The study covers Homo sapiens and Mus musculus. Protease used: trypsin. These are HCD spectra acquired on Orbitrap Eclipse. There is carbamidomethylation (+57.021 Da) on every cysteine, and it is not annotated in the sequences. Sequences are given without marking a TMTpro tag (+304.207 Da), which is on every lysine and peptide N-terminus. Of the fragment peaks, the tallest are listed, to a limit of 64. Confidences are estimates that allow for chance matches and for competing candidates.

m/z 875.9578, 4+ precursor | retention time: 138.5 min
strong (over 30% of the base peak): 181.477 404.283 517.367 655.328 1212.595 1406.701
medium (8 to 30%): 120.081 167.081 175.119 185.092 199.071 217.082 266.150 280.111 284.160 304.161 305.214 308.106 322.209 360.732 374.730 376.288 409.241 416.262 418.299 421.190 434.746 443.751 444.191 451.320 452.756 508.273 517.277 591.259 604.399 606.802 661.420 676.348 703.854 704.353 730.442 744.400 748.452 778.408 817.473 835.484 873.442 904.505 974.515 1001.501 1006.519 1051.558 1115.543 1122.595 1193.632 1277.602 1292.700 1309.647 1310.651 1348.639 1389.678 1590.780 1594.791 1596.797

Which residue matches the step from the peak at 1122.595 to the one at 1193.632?
The match is alanine (A): gap 71.037, residue mass 71.037.

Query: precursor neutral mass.
Taking the proton mass 1.00728 off the m/z and then multiplying by 4 gives 3499.802 Da.

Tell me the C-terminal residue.
Arginine (R)

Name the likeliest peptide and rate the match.
VLSGSSSEAAVPSVCFLVPPPNQEAQEAVAR
Reliability: firm

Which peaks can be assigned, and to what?
120.081: F immonium, 167.081: int. PS-H2O, 175.119: y1, 185.092: int. PS, 199.071: int. SE-H2O, 217.082: int. SE, 266.150: int. VPS-H2O, 280.111: int. CF-CO, 284.160: int. VPS, 305.214: tag ion, 308.106: int. CF, 376.288: a1, 404.283: b1, 416.262: y4, 421.190: int. CFL, 444.191: int. PSVC, 517.367: b2, 591.259: int. PSVCF, 604.399: b3, 606.802: y11^2+, 655.328: y12^2+, 661.420: b4, 703.854: y13^2+, 704.353: y13^2+ isotope, 730.442: b5-H2O, 744.400: y7, 748.452: b5, 817.473: b6-H2O, 835.484: b6, 873.442: y8, 904.505: b7-H2O, 1001.501: y9, 1051.558: b8, 1115.543: y10, 1122.595: b9, 1193.632: b10, 1212.595: y11, 1292.700: b11, 1309.647: y12, 1310.651: y12 isotope, 1389.678: y13-NH3, 1406.701: y13
Probable co-eluting peptide: VAGMDVELTVEER [z=2] - 304.161: y2, 778.408: b5, 974.515: y8, 1006.519: b7, 1277.602: y11, 1348.639: y12